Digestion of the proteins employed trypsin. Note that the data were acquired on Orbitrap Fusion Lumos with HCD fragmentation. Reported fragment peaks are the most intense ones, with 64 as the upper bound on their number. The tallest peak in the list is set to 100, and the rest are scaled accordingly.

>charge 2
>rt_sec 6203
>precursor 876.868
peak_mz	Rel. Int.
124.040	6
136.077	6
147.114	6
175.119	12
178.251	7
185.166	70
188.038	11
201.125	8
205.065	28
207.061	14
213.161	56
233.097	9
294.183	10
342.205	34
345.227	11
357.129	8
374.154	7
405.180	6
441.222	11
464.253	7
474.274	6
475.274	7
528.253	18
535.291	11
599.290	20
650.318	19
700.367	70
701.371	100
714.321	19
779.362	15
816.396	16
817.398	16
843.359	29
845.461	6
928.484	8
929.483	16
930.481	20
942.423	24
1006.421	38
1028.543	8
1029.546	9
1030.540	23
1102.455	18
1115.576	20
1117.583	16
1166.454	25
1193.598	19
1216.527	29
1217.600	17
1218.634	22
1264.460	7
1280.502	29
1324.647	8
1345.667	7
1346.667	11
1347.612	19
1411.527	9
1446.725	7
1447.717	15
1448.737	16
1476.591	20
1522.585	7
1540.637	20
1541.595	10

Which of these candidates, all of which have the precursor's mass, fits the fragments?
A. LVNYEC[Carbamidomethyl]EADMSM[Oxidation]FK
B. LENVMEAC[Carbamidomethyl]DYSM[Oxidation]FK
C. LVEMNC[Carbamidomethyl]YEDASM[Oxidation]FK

C, LVEMNC[Carbamidomethyl]YEDASM[Oxidation]FK.

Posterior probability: 0.99
Peak labels: 136.08 = imm. Y, 147.11 = y1, 185.17 = a2, 213.16 = b2, 294.18 = y2, 342.21 = b3, 441.22 = y3, 464.25 = y4-CH4SO, 528.25 = y4, 535.29 = y5-CH4SO, 599.29 = y5, 650.32 = y6-CH4SO, 714.32 = y6, 779.36 = y7-CH4SO, 843.36 = y7, 942.42 = y8-CH4SO, 1006.42 = y8, 1102.46 = y9-CH4SO, 1166.45 = y9, 1280.50 = y10, 1411.53 = y11, 1476.59 = y12-CH4SO, 1522.59 = y12-H2O